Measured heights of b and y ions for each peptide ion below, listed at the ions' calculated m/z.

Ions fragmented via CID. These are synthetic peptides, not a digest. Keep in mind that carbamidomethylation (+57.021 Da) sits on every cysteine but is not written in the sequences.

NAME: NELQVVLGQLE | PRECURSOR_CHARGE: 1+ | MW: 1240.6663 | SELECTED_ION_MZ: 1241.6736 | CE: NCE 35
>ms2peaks
[485.235,2%] (b4); [559.309,4%] (y5); [584.304,6%] (b5); [658.377,7%] (y6); [683.372,14%] (b6); [757.445,3%] (y7); [796.456,23%] (b7); [853.478,10%] (b8); [885.504,3%] (y8); [981.536,51%] (b9);
[998.588,2%] (y9); [1094.620,100%] (b10)

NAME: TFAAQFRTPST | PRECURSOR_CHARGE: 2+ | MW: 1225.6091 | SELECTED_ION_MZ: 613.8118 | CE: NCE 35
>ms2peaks
[207.098,1%] (y2); [249.123,30%] (b2); [304.150,37%] (y3); [320.160,32%] (b3); [391.198,22%] (b4); [405.198,31%] (y4); [411.716,3%] (b7^2); [418.717,5%] (y7^2); [454.235,5%] (y8^2); [462.240,3%] (b8^2);
[489.754,24%] (y9^2); [510.767,9%] (b9^2); [519.256,34%] (b5); [554.283,99%] (b10^2); [561.299,63%] (y5); [563.288,17%] (y10^2); [666.325,19%] (b6); [708.367,100%] (y6); [822.426,51%] (b7); [836.426,58%] (y7);
[907.463,43%] (y8); [923.473,100%] (b8); [978.500,64%] (y9); [1020.526,1%] (b9); [1107.558,3%] (b10)

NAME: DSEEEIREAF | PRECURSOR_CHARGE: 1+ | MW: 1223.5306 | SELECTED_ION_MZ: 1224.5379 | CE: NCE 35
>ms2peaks
[522.267,1%] (y4); [590.194,1%] (b5); [635.351,17%] (y5); [764.394,7%] (y6); [859.379,5%] (b7); [893.436,15%] (y7); [988.422,6%] (b8); [1022.479,2%] (y8); [1059.459,6%] (b9); [1109.511,100%] (y9)

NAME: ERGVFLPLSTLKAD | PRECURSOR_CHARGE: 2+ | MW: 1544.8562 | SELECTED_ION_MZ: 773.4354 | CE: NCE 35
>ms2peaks
[286.151,1%] (b2); [333.177,11%] (y3); [343.172,1%] (b3); [400.227,10%] (b7^2); [442.241,5%] (b4); [446.261,4%] (y4); [456.769,9%] (b8^2); [500.285,2%] (b9^2); [547.309,4%] (y5); [550.809,2%] (b10^2);
[589.309,9%] (b5); [607.351,4%] (b11^2); [634.341,7%] (y6); [671.398,6%] (b12^2); [702.393,60%] (b6); [706.917,100%] (b13^2); [708.914,26%] (y13^2); [747.425,3%] (y7); [799.446,2%] (b7); [844.477,34%] (y8);
[912.530,17%] (b8); [957.562,4%] (y9); [999.562,10%] (b9); [1100.610,18%] (b10); [1104.630,3%] (y10); [1213.694,63%] (b11); [1260.720,2%] (y12)

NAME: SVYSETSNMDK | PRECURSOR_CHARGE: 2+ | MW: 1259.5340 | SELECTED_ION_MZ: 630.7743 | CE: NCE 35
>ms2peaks
[187.108,8%] (b2); [262.140,6%] (y2); [350.171,15%] (b3); [393.180,5%] (y3); [437.203,6%] (b4); [456.192,2%] (y8^2); [507.223,13%] (y4); [537.724,100%] (y9^2); [566.246,23%] (b5); [587.258,8%] (y10^2);
[594.255,21%] (y5); [667.293,8%] (b6); [695.303,32%] (y6); [754.325,3%] (b7); [824.345,16%] (y7); [868.368,2%] (b8); [911.378,42%] (y8); [999.409,8%] (b9); [1074.441,71%] (y9); [1114.436,11%] (b10)

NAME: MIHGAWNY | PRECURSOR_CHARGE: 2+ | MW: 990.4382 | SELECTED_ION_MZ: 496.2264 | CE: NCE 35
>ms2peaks
[182.081,50%] (y1); [296.124,26%] (y2); [348.668,2%] (b6^2); [374.164,3%] (y6^2); [382.191,7%] (b3); [405.689,37%] (b7^2); [430.706,4%] (y7^2); [439.212,9%] (b4); [482.203,14%] (y3); [510.249,13%] (b5);
[553.241,1%] (y4); [610.262,3%] (y5); [696.329,48%] (b6); [747.321,3%] (y6); [810.372,100%] (b7); [860.405,2%] (y7)

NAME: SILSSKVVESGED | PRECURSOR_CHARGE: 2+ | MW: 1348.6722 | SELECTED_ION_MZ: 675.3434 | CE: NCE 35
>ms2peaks
[201.123,3%] (b2); [263.087,3%] (y2); [314.207,3%] (b3); [320.109,5%] (y3); [401.239,5%] (b4); [407.141,25%] (y4); [407.755,3%] (b8^2); [431.711,1%] (y8^2); [472.277,1%] (b9^2); [475.227,2%] (y9^2);
[488.271,4%] (b5); [515.793,6%] (b10^2); [518.743,3%] (y10^2); [536.183,34%] (y5); [544.303,8%] (b11^2); [575.285,17%] (y11^2); [608.825,100%] (b12^2); [616.366,13%] (b6); [631.827,28%] (y12^2); [635.252,19%] (y6);
[715.435,16%] (b7); [734.320,8%] (y7); [814.503,47%] (b8); [862.415,7%] (y8); [943.546,48%] (b9); [949.447,10%] (y9); [1030.578,13%] (b10); [1036.479,12%] (y10); [1087.599,9%] (b11); [1149.563,10%] (y11);
[1216.642,1%] (b12)

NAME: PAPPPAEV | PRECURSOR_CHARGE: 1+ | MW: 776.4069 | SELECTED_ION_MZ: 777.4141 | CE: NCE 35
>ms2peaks
[415.219,1%] (y4); [512.271,3%] (y5); [609.324,100%] (y6); [660.335,3%] (b7)

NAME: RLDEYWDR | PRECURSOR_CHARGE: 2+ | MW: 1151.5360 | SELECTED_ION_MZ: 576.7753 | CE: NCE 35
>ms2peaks
[175.119,18%] (y1); [339.166,10%] (b5^2); [385.219,22%] (b3); [432.206,6%] (b6^2); [442.183,1%] (y6^2); [476.225,2%] (y3); [514.262,10%] (b4); [639.289,13%] (y4); [677.325,100%] (b5); [768.331,19%] (y5);
[863.405,8%] (b6); [883.358,2%] (y6); [978.432,37%] (b7); [996.442,6%] (y7)

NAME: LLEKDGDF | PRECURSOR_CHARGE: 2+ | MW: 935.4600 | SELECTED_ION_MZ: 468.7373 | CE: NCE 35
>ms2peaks
[166.086,4%] (y1); [227.175,30%] (b2); [300.174,2%] (b5^2); [338.135,2%] (y3); [356.218,3%] (b3); [386.198,3%] (b7^2); [412.195,5%] (y7^2); [453.162,2%] (y4); [581.257,10%] (y5); [710.299,100%] (y6);
[771.388,11%] (b7); [823.383,7%] (y7)

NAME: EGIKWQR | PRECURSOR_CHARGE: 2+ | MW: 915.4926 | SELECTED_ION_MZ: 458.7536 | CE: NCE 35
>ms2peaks
[175.119,12%] (y1); [187.071,5%] (b2); [300.155,2%] (b3); [303.178,29%] (y2); [309.180,27%] (y4^2); [365.722,12%] (y5^2); [394.232,93%] (y6^2); [428.250,2%] (b4); [489.257,100%] (y3); [614.330,3%] (b5);
[617.352,34%] (y4); [730.436,4%] (y5); [742.388,6%] (b6)

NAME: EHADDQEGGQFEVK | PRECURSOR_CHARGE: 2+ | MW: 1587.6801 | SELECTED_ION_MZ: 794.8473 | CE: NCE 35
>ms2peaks
[246.181,15%] (y2); [267.109,20%] (b2); [338.146,11%] (b3); [375.224,9%] (y3); [447.222,3%] (y8^2); [453.173,8%] (b4); [522.292,28%] (y4); [534.205,3%] (b10^2); [568.200,20%] (b5); [607.739,5%] (b11^2);
[650.351,11%] (y5); [661.797,6%] (y12^2); [672.260,6%] (b12^2); [696.258,17%] (b6); [707.372,18%] (y6); [721.795,9%] (b13^2); [730.326,42%] (y13^2); [764.394,100%] (y7); [825.301,22%] (b7); [882.322,6%] (b8);
[893.436,38%] (y8); [939.344,5%] (b9); [1021.495,45%] (y9); [1067.402,12%] (b10); [1136.522,31%] (y10); [1214.471,9%] (b11); [1251.549,38%] (y11); [1322.586,75%] (y12); [1343.513,18%] (b12); [1442.582,12%] (b13)